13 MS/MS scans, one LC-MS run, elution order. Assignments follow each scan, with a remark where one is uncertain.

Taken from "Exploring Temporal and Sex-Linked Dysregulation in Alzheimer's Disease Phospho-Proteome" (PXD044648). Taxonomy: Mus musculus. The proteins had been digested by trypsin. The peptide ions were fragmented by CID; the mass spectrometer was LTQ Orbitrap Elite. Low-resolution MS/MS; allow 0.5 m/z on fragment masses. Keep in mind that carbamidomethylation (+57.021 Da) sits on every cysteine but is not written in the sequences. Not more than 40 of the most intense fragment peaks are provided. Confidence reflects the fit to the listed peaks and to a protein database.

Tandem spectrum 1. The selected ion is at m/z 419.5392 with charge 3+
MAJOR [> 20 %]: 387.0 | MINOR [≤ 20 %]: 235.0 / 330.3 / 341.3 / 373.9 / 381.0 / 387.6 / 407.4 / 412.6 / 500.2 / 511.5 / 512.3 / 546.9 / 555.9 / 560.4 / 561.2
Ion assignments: 330.3 [y6++] | 560.4 [y10++] | 373.9 [y10+++] | 500.2 [b5-H3PO4] | 387.0 [precursor-H3PO4+++]
Putative peptide: HPPVS(+79.97)PGKTEK
Estimated confidence: 0.90
Formula: C52H86N15O19P
Taxon: Mus musculus

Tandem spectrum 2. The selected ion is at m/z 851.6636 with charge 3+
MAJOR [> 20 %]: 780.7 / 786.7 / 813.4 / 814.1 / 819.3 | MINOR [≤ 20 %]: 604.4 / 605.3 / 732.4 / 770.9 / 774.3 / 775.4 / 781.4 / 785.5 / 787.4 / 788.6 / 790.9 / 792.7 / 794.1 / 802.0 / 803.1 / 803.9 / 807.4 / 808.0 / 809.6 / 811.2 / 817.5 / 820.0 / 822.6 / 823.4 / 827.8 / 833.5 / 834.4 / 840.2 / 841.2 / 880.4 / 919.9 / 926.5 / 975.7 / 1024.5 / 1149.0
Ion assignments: 604.4 [y11++] | 814.1 [y21+++] | 811.2 [b7] | 820.0 [b14-H3PO4++] | 819.3 [precursor-H3PO4+++]
Putative peptide: NEEDEGHS(+79.97)NSS(+79.97)PRHTEAAAAQR
Estimated confidence: 0.35
Alternatives: NEEDEGHSNS(+79.97)S(+79.97)PRHTEAAAAQR, 0.20; NEEDEGHS(+79.97)NS(+79.97)SPRHTEAAAAQR, 0.05
Same sequence; the site is what is uncertain.

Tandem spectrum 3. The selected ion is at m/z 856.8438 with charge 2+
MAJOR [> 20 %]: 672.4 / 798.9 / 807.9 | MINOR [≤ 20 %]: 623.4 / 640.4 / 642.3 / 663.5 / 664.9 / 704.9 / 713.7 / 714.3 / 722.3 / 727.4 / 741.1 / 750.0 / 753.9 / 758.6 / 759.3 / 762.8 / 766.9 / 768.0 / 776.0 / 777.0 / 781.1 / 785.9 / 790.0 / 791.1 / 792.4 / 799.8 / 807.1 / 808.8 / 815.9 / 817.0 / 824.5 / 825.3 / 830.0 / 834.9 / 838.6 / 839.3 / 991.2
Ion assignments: 824.5 [y8] | 991.2 [y9 +S(+79.97)] | 672.4 [y12++ +PVR] | 722.3 [b6] | 807.9 [precursor-H3PO4++] | 825.3 [y8 isotope]
Putative peptide: TST(+79.97)PVRS(+79.97)PGGSTMM(+15.99)K
Estimated confidence: 0.80

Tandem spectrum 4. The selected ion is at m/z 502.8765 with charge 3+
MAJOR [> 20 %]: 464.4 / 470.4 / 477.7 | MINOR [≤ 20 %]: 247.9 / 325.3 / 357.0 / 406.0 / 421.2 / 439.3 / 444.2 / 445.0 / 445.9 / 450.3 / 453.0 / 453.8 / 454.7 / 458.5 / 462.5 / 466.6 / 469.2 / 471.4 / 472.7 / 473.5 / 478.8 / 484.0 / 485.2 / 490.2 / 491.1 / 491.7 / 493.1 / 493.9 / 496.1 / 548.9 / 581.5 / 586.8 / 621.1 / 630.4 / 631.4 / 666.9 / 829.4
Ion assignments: 325.3 [y5++] | 439.3 [y7++ +LD] | 586.8 [y10++ +GAS(+79.97)] | 630.4 [y11++ +S] | 473.5 [b9++] | 666.9 [b12++ +HLH] | 581.5 [y11-H3PO4++] | 464.4 [b9-H2O++] | 493.1 [b10-H3PO4++] | 470.4 [precursor-H3PO4+++]
Putative peptide: CSSGAS(+79.97)LDSHLHR
Estimated confidence: 0.45
Alternatives: CSS(+79.97)GASLDSHLHR, 0.30; CSSGASLDS(+79.97)HLHR, 0.20
Same sequence; the site is what is uncertain.
Taxon: Mus musculus

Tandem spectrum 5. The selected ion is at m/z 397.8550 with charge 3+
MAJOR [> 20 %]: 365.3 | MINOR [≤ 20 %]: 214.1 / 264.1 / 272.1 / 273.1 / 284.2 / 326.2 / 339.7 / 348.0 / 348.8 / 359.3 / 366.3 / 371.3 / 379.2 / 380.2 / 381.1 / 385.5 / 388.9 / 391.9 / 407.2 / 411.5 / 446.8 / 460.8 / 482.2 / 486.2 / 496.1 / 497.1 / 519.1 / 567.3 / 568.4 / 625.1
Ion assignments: 272.1 [y2 +PR] | 460.8 [b7++]
Putative peptide: (+42.01)-EY(+79.97)LVGHVPR
Estimated confidence: 0.45

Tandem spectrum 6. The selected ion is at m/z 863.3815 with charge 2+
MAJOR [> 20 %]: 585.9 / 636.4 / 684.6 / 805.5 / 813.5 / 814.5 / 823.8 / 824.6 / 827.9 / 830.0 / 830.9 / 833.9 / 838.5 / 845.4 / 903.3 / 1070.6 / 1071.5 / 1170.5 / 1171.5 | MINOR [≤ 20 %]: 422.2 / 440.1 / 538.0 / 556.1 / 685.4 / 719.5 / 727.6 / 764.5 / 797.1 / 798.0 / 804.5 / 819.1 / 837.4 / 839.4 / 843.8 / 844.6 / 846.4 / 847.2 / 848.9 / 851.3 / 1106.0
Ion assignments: 903.3 [y9] | 1170.5 [y12 +PGL] | 585.9 [y12++] | 636.4 [y13++ +T] | 556.1 [b5] | 814.5 [precursor-H3PO4++] | 1171.5 [y12 isotope]
Putative peptide: SS(+79.97)SLTPGLGGPDSM(+15.99)APR
Estimated confidence: 0.35
Alternatives: SSS(+79.97)LTPGLGGPDSM(+15.99)APR, 0.25; S(+79.97)SSLTPGLGGPDSM(+15.99)APR, 0.25
Same sequence; the site is what is uncertain.
Taxon: Mus musculus

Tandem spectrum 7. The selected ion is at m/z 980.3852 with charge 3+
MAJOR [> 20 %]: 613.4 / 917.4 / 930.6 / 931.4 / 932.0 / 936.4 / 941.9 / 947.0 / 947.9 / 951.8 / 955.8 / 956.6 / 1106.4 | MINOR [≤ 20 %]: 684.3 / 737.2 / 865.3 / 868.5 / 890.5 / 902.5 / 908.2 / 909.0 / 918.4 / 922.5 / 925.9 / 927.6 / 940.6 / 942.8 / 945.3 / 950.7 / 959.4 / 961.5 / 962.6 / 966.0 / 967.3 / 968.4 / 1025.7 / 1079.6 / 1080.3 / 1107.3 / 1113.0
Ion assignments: 737.2 [y7] | 613.4 [y11++] | 917.4 [y16++] | 1025.7 [y18++ +TD] | 890.5 [b9] | 1106.4 [b11 +TD] | 868.5 [y8 or y16-H3PO4++] | 947.9 [precursor-H3PO4+++] | 1107.3 [b11 isotope]
Putative peptide: GGSLGCQTETDPDTQS(+79.97)PPYMGATS(+79.97)PPK
Estimated confidence: 0.50
Alternatives: GGSLGCQTETDPDTQS(+79.97)PPYMGAT(+79.97)SPPK, 0.05
Same sequence; the site is what is uncertain.

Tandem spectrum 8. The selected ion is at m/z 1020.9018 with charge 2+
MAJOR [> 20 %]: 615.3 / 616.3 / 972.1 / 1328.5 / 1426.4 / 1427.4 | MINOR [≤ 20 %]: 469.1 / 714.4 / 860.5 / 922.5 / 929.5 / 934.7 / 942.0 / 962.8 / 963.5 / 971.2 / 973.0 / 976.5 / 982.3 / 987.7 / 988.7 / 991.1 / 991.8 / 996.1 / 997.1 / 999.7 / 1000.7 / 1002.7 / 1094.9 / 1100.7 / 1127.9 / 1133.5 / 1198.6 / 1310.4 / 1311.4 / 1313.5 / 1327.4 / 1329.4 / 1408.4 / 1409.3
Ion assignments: 615.3 [y5] | 714.4 [y6 +V] | 1313.5 [y11] | 860.5 [y14++ +QDY] | 942.0 [y15++ +Y] | 1327.4 [b11] | 1426.4 [b12 +V] | 1310.4 [b11-NH3] | 1328.5 [b12-H3PO4] | 1408.4 [b12-H2O] | 972.1 [precursor-H3PO4++] | 616.3 [y5 isotope] | 1311.4 [b11-NH3 isotope] | 1329.4 [b12-H3PO4 isotope] | 1427.4 [b12 isotope]
Putative peptide: SAYQDYDSDS(+79.97)DVPEELK
Estimated confidence: 0.65
Alternatives: SAYQDYDS(+79.97)DSDVPEELK, 0.20
Same sequence; the site is what is uncertain.
Taxon: Mus musculus

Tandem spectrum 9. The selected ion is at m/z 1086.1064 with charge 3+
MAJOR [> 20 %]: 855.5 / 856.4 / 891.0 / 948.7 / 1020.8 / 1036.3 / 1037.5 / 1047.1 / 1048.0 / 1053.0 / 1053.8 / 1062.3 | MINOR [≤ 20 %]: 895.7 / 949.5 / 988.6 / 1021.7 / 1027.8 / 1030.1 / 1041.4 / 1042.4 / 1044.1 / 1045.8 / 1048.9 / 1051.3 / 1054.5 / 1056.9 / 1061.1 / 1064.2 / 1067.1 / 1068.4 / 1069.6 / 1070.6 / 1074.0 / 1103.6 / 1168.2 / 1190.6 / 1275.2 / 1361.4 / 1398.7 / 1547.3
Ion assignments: 855.5 [y17++] | 891.0 [y18++ +A] | 948.7 [y19++ +D] | 1030.1 [y20++ +Y] | 1103.6 [y21++ +F] | 1168.2 [y22++ +E] | 1051.3 [b8] | 1361.4 [b10 +FY] | 1070.6 [b18-H3PO4++] | 1053.8 [precursor-H3PO4+++]
Putative peptide: (+42.01)-AS(+79.97)ES(+79.97)DTEEFYDAPEDVHLGTGYPVGSPGK
Estimated confidence: 0.50
Alternatives: (+42.01)-ASES(+79.97)DT(+79.97)EEFYDAPEDVHLGTGYPVGSPGK, 0.20; (+42.01)-AS(+79.97)ESDT(+79.97)EEFYDAPEDVHLGTGYPVGSPGK, 0.20
Same sequence; the site is what is uncertain.
Taxon: Mus musculus

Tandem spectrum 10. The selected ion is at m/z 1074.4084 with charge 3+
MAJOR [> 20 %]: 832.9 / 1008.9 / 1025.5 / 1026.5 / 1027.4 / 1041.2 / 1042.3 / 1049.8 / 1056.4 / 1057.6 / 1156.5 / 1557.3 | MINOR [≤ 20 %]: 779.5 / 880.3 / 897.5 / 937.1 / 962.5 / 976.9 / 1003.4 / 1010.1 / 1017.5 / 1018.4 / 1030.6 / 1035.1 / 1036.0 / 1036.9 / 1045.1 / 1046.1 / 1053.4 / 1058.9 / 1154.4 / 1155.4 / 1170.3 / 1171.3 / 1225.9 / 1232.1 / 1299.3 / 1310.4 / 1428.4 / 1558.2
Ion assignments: 1041.2 [y9] | 1154.4 [y10 +I] | 1310.4 [y12 +GV] | 832.9 [y15++ +PEQ] | 897.5 [y16++ +E] | 1026.5 [y18++ +EE] | 1156.5 [y20++ +FL] | 1170.3 [b9] | 1299.3 [b10 +E] | 1428.4 [b11 +E] | 1557.3 [b12 +E] | 1025.5 [b17-H2O++] | 1155.4 [y10 isotope] | 1171.3 [b9 isotope] | 1558.2 [b12 isotope]
Putative peptide: TS(+79.97)ESS(+79.97)EEFLEEEPEQGVIDFEDESGDK
Estimated confidence: 0.25
Alternatives: TSES(+79.97)S(+79.97)EEFLEEEPEQGVIDFEDESGDK, 0.25; TS(+79.97)ES(+79.97)SEEFLEEEPEQGVIDFEDESGDK, 0.25
Same sequence; the site is what is uncertain.

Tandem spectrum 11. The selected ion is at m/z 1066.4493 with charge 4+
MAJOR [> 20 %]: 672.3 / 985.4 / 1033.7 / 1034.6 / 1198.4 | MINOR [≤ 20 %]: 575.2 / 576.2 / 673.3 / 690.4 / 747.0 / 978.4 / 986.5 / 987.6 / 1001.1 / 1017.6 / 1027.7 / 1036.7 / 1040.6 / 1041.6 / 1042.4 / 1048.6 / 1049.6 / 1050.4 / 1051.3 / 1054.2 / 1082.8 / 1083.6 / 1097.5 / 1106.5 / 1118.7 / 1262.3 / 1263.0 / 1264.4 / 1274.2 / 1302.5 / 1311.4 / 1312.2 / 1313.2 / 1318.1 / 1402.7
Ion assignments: 575.2 [y5] | 672.3 [y6 +P] | 985.4 [y18++] | 1033.7 [y19++ +P] | 1082.8 [y20++ +P] | 1312.2 [b22-H2O++] | 1042.4 [precursor-H3PO4++++] | 576.2 [y5 isotope] | 673.3 [y6 isotope]
Putative peptide: DCFPYNNYPDS(+79.97)DDDTEAPPPYSPIGDDVQLLPTPSDR
Estimated confidence: 0.20
Alternatives: DCFPYNNY(+79.97)PDSDDDTEAPPPYSPIGDDVQLLPTPSDR, 0.20; DCFPY(+79.97)NNYPDSDDDTEAPPPYSPIGDDVQLLPTPSDR, 0.10; DCFPYNNYPDSDDDT(+79.97)EAPPPYSPIGDDVQLLPTPSDR, 0.10
Same sequence; the site is what is uncertain.

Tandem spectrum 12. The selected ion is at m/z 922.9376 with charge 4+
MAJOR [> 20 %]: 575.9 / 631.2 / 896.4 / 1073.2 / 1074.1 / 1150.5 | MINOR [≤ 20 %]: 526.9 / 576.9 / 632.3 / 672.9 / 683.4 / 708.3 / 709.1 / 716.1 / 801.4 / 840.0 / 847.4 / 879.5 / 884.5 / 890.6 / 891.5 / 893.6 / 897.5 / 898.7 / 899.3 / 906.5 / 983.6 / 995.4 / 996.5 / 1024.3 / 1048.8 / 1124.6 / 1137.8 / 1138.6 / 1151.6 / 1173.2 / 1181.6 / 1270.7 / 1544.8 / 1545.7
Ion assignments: 1150.5 [y10] | 575.9 [y10++] | 847.4 [y17++] | 1073.2 [y21++] | 1137.8 [y22++ +E] | 1173.2 [y23++ +A] | 801.4 [b8] | 1124.6 [b11 +LPL] | 1181.6 [b12 +G] | 672.9 [b13++ +Y] | 1544.8 [b15 +AE] | 526.9 [y10-H3PO4++] | 896.4 [b9-H2O] | 983.6 [a10] | 1024.3 [y20++ or y21-H3PO4++] | 897.5 [b9-H2O isotope] | 1151.6 [y10 isotope] | 1545.7 [b15 isotope]
Putative peptide: EGSLGDELLPLGYAEPEPQEGASAGAPS(+79.97)PTLELASR
Estimated confidence: 0.50
Alternatives: EGSLGDELLPLGYAEPEPQEGASAGAPSPTLELAS(+79.97)R, 0.30; EGSLGDELLPLGYAEPEPQEGASAGAPSPT(+79.97)LELASR, 0.05
Same sequence; the site is what is uncertain.
Taxon: Mus musculus

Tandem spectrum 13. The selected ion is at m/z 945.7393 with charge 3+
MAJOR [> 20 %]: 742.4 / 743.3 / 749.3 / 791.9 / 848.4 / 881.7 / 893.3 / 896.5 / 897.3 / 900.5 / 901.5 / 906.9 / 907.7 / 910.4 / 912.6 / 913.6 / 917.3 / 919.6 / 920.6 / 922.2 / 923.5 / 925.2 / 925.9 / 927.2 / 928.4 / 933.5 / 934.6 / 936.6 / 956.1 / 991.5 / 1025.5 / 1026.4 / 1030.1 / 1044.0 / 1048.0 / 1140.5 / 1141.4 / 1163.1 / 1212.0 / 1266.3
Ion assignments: 749.3 [y7] | 896.5 [y8 +F] | 1025.5 [y9 +E] | 1140.5 [y10 +D] | 791.9 [b13++] | 848.4 [b14++ +I] | 1044.0 [b17++ +DEF] | 1266.3 [b21++] | 1141.4 [y10 isotope]
Putative peptide: ES(+79.97)ETFSDSS(+79.97)PIEIIDEFPTFVSAK
Estimated confidence: 0.15
Alternatives: ESETFS(+79.97)DSS(+79.97)PIEIIDEFPTFVSAK, 0.10; ESETFSDS(+79.97)S(+79.97)PIEIIDEFPTFVSAK, 0.10; ESET(+79.97)FSDSS(+79.97)PIEIIDEFPTFVSAK, 0.05
Same sequence; the site is what is uncertain.